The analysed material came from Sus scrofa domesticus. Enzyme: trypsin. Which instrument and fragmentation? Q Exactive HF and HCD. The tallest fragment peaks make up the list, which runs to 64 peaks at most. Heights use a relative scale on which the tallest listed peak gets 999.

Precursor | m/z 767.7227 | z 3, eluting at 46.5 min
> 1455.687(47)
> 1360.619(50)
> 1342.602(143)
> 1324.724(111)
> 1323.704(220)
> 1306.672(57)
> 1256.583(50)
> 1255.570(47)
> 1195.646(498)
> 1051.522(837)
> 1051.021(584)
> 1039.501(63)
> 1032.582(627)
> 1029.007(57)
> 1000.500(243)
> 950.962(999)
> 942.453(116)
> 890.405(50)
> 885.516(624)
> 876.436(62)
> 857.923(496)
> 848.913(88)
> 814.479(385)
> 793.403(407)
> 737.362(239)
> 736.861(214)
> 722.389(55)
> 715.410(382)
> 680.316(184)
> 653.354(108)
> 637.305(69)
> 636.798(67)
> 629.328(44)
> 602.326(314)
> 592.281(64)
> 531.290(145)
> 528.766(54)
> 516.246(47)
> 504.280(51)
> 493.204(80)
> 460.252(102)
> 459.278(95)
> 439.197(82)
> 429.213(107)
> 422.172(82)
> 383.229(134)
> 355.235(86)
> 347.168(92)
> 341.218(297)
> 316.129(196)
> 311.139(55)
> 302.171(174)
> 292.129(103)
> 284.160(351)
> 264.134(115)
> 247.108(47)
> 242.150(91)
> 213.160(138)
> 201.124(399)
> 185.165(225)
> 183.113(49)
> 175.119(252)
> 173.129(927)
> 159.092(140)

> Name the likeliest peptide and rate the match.
1. TVTVWELISSEYFSAEQRR	confident, 99%

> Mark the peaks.
175.119 -> y1 +R; 459.278 -> y3 +QR; 528.766 -> y8^2; 636.798 -> y10^2 +SE; 680.316 -> y11^2 +S; 736.861 -> y12^2 +I; 793.403 -> y13^2 +L; 857.923 -> y14^2 +E; 950.962 -> y15^2 +W; 1000.500 -> y16^2 +V; 1051.021 -> y17^2 +T; 201.124 -> b2 +TV; 302.171 -> b3 +T; 876.436 -> y7-NH3; 1039.501 -> y8-NH3; 1255.570 -> y10-NH3; 1342.602 -> y11-NH3; 1455.687 -> y12-NH3; 848.913 -> y14-H2O^2; 942.453 -> y15-NH3^2; 183.113 -> b2-H2O; 284.160 -> b3-H2O; 383.229 -> b4-H2O; 173.129 -> a2; 311.139 -> internal-YF; 316.129 -> internal-WE; 429.213 -> internal-WEL; 516.246 -> internal-TVWE; 159.092 -> imm W; 637.305 -> y10^2+i; 737.362 -> y12^2+i; 1051.522 -> y17^2+i; 1256.583 -> y10-NH3+i
Looks chimeric with: VIQYFAVIAAIGDR (2+, m/z 768.43): 213.160 -> b2; 341.218 -> b3; 347.168 -> y3; 460.252 -> y4; 504.280 -> b4; 531.290 -> y5; 602.326 -> y6; 715.410 -> y7; 722.389 -> b6; 814.479 -> y8; 885.516 -> y9; 1032.582 -> y10; 1195.646 -> y11; 1323.704 -> y12